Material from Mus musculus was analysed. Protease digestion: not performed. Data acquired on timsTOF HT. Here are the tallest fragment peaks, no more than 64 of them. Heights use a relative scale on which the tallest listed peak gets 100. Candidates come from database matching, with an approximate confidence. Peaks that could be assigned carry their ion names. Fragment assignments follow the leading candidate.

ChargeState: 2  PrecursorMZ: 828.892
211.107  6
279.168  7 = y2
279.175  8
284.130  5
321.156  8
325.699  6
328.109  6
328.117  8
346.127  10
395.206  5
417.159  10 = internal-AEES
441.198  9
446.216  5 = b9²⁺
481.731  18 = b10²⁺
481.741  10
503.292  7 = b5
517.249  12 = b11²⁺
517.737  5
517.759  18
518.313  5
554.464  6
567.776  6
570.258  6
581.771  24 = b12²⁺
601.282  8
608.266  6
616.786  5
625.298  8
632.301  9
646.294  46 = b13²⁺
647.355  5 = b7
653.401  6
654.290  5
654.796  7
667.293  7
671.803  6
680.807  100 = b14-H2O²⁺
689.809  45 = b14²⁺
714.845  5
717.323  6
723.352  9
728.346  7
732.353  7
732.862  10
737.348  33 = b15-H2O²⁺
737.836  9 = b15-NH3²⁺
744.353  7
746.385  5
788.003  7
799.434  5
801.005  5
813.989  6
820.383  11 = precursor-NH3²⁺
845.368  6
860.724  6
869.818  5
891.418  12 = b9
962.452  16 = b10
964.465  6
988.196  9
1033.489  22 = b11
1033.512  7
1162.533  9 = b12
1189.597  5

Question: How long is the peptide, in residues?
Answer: It contains 16 residues.

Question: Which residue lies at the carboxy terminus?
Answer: Phenylalanine (F)

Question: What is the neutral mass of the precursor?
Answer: With 1.00728 as the proton mass, (m/z − 1.00728) × 2 = 1655.769 Da.

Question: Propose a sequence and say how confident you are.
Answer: FGIKGGSDEAAEESLF (near certain)